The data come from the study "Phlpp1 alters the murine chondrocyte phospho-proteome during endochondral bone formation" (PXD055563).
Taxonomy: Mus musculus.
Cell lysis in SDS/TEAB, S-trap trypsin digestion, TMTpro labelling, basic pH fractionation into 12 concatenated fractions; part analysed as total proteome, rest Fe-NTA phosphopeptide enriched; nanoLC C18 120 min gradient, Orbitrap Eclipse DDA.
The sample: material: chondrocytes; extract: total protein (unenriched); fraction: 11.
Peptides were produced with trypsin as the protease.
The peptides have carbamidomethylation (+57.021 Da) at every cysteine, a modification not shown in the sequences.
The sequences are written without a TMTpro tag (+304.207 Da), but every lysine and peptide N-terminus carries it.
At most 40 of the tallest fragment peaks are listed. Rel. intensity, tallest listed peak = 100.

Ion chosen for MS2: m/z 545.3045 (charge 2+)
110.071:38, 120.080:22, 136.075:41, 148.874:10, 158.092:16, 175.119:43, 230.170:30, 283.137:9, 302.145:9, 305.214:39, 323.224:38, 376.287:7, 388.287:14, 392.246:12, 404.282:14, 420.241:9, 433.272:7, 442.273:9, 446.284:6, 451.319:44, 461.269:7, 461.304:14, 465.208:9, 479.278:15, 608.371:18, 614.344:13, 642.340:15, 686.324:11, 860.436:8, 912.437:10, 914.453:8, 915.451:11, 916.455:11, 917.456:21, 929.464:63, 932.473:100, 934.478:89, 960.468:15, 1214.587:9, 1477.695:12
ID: VGFYGSR - 98%
Modified residues: only the fixed ones; Elemental formula: C44[13C]7H77N11[15N]2O13; Precursor error: +0.5 ppm; Taxon: Mus musculus; Neutral mass: 1088.594 Da; Stretches of unproven order: Y4-S6
Peak identities:
y1: 175.119
imm. Y: 136.075
cleaved tag: 305.214
imm. F: 120.080
b3: 608.371
y1-NH3: 158.092
b2: 461.304
b1: 404.282
y6: 686.324
y3-NH3: 302.145
y4-NH3: 465.208
a1: 376.287